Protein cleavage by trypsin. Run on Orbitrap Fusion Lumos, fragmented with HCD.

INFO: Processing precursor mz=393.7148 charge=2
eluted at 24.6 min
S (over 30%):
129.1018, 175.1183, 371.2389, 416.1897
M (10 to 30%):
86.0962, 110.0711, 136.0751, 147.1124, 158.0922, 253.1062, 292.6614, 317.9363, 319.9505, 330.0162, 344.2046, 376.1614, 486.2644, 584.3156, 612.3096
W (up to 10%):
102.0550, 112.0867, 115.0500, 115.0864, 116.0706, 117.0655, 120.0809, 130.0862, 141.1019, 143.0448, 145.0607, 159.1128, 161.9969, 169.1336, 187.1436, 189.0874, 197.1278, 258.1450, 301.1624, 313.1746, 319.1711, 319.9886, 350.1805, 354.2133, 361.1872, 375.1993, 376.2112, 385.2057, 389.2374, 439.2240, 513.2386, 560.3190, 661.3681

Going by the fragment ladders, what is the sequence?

The precursor at m/z 393.7148 with charge 2+ has a neutral mass of 785.415 Da.

y ladder (C-terminus first), start = water + proton (19.018):
y1 175.1183: +156.1005 = R
y3 371.2389: +196.1206 = a gap, perhaps P + V
y4 486.2644: +115.0255 = D
From the end of the y ladder to the whole peptide (MH+): 300.16 = a stretch of undetermined residues

Series: b; read from: N-terminus; start: a proton (1.007):
b2 145.0607: +144.0534 = a gap, perhaps G + S
b3 301.1624: +156.1017 = R
b4 416.1897: +115.0273 = D
b5 513.2386: +97.0489 = P
b6 612.3096: +99.0710 = V
Remainder from the last b ion to MH+ minus water: 156.10 = R

From these steps alone: [gap 144.0534]RDPVR.

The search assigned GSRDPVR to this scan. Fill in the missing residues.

The gap of 144.0534 is GS, calculated 144.053.
Total: 785.414 Da calculated, 785.415 Da from the precursor.

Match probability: 95%
Labelled peaks:
  112.0867 imm R-17
  117.0655 a2
  145.0607 b2
  158.0922 y1-17
  169.1336 int. PV-28
  175.1183 y1
  197.1278 int. PV
  301.1624 b3
  313.1746 y5-17^2+
  354.2133 y3-17
  371.2389 y3
  385.2057 p-17^2+
  416.1897 b4
  486.2644 y4
  513.2386 b5
  584.3156 a6
  612.3096 b6